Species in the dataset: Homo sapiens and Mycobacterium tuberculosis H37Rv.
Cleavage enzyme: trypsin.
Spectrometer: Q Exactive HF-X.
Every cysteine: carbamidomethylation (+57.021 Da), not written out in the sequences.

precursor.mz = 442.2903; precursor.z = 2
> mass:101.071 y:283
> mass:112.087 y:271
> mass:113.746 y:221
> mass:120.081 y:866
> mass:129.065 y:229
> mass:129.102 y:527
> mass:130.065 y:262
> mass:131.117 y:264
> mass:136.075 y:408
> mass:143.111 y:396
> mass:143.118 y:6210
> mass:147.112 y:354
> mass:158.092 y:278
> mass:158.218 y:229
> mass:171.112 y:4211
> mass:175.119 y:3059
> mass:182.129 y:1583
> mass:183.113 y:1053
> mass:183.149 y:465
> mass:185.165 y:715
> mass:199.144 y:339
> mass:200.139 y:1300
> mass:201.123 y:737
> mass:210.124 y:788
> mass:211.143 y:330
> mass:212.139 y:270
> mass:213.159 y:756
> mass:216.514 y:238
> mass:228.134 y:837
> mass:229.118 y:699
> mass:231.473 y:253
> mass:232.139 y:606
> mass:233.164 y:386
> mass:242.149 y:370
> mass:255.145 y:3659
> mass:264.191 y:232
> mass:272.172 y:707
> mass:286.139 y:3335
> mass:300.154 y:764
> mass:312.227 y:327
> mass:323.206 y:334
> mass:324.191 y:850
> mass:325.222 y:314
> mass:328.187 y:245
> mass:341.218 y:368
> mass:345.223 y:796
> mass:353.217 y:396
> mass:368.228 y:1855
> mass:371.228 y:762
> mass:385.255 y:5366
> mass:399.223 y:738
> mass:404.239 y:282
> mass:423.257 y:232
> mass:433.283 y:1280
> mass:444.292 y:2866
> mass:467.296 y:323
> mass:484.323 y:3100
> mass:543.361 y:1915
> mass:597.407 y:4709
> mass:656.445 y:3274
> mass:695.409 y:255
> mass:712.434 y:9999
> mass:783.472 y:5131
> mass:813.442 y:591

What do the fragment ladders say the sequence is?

Precursor at m/z 442.2903 and 2+, hence neutral mass 882.566 Da.

Stepping through the y ions from the C-terminus, beginning from water plus a proton (19.018):
y1 175.119: +156.101 = R
y2 232.139: +57.020 = G
y3 345.223: +113.084 = L/I
y4 444.292: +99.069 = V
y5 543.361: +99.069 = V
y6 656.445: +113.084 = L/I
Delta mass, final y ion to intact peptide (MH+): 227.13 = a gap that could be A + R, or L/I + N, or Q + V

Start at 1.007 (a proton) and follow the b series from the N-terminus:
b2 228.134: +227.127 = a gap that could be A + R, or L/I + N, or Q + V
b3 341.218: +113.084 = L/I

These steps get as far as [227.127]LVVLGR, leaving the gaps open. L is written for L/I.

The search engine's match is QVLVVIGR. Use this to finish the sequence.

227.127: QV, 227.127 by calculation
Peptide mass: 882.565 Da (calculated).

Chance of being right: 99%
Matched peaks: 175.119 y1; 232.139 y2; 345.223 y3; 444.292 y4; 543.361 y5; 656.445 y6; 228.134 b2; 341.218 b3; 158.092 y1-NH3; 210.124 b2-H2O; 323.206 b3-H2O; 324.191 b3-NH3; 423.257 b4-NH3; 101.071 a1; 200.139 a2; 433.283 parent-H2O²⁺; 312.227 int. VLV; 112.087 immonium R-NH3
Likely also present: VADLVPIR/2 at m/z 441.77, with 171.112 b2; 286.139 b3; 385.255 y3; 399.223 b4; 484.323 y4; 597.407 y5; 712.434 y6; 783.472 y7